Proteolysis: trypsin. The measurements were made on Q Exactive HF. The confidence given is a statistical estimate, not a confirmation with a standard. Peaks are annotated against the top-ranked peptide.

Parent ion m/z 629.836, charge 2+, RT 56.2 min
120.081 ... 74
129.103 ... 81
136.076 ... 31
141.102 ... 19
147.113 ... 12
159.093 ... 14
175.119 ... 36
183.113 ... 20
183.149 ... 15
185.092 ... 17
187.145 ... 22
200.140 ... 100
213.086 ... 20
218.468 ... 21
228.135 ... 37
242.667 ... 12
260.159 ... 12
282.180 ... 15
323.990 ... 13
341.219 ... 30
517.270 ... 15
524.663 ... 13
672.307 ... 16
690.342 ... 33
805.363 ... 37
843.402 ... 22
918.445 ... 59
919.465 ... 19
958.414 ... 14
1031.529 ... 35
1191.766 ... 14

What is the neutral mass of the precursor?
Result 1257.657 Da; calc: (m/z − 1.00728) × 2.

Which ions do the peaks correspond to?
175.119,y1
690.342,y6
805.363,y7
918.445,y8
1031.529,y9
228.135,b2
341.219,b3
200.140,a2

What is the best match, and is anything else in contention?
1. NLLLDEVTGER, probability 0.99

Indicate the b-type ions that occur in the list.
b2 and b3.

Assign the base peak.
m/z 200.140 is due to a2, that is, the first 2 residues (NL), charge 1+, minus CO.